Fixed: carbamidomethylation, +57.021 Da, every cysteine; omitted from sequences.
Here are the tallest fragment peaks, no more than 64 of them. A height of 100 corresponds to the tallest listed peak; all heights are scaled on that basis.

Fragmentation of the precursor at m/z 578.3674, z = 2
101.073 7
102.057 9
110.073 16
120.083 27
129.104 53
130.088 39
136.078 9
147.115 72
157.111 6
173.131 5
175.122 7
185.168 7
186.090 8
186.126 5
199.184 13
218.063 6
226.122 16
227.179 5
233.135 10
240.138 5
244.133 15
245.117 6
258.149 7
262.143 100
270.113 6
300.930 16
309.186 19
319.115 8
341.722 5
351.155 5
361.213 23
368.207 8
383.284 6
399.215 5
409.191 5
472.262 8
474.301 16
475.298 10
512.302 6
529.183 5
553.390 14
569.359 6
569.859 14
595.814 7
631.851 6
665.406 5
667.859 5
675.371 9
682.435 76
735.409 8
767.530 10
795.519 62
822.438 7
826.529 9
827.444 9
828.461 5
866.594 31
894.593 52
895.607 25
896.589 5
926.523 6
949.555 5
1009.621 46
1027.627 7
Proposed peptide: RIIGLELVDK
Probability correct: 0.99
Modifications: none
Error: +15.5 ppm
Backbone bonds with an ion: 6 of 9
Protein match: Aminomethyltransferase (gcvT, A0A2X0S375)
Residues: 284-293
Taxon: Brochothrix thermosphacta
Residues whose order the peaks leave open: R1-I3, G4-L5
Identified fragments: 102.057 -> immonium E, 129.104 -> y1-H2O+, 130.088 -> y1-NH3+, 147.115 -> y1+, 199.184 -> internal-II-CO, 227.179 -> internal-II, 244.133 -> y2-H2O+, 245.117 -> y2-NH3+, 262.143 -> y2+, 341.722 -> b6++, 361.213 -> y3+, 383.284 -> b3+, 474.301 -> y4+, 553.390 -> b5+, 569.359 -> prec-H2O++, 569.859 -> prec-NH3++, 665.406 -> b6-NH3+, 682.435 -> b6+, 767.530 -> a7+, 795.519 -> b7+, 866.594 -> a8+, 894.593 -> b8+, 1009.621 -> b9+

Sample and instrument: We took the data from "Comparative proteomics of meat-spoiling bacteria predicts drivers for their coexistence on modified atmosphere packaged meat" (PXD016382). The sample: material: bacterial cells; medium: meat simulation medium; time: exponential growth phase. Protease for the digest: trypsin. The measurements used Q Exactive HF-X as the mass spectrometer and HCD for fragmentation.